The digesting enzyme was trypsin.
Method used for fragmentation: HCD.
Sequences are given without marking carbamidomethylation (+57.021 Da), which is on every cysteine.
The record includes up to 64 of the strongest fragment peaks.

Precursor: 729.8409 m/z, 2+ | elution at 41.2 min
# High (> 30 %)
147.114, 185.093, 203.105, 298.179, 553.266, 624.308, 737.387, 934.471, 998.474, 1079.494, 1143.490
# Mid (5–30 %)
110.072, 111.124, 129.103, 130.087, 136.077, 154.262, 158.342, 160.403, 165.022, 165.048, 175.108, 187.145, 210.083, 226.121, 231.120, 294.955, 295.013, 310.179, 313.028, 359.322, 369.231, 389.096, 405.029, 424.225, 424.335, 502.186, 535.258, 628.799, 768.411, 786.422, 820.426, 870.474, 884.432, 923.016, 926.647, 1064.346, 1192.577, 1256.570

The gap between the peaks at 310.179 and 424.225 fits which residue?
The step is 114.046; asparagine (N) has residue mass 114.043 and matches it.

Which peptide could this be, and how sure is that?
TTLCN(deam)MLAENYK
Assignment confidence: 99%

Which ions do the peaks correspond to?
129.10 y1-H2O; 130.09 y1-NH3; 136.08 imm. Y; 147.11 y1; 175.11 a2; 185.09 b2-H2O; 203.11 b2; 298.18 b3-H2O; 310.18 y2; 424.23 y3; 535.26 y4-H2O; 553.27 y4; 624.31 y5; 628.80 y10 2+; 737.39 y6; 1143.49 y9; 1256.57 y10

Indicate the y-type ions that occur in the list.
y1, y2, y3, y4, y5, y6, y9 and y10.

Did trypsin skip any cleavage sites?
Missed cleavages: none.

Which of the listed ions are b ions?
b2.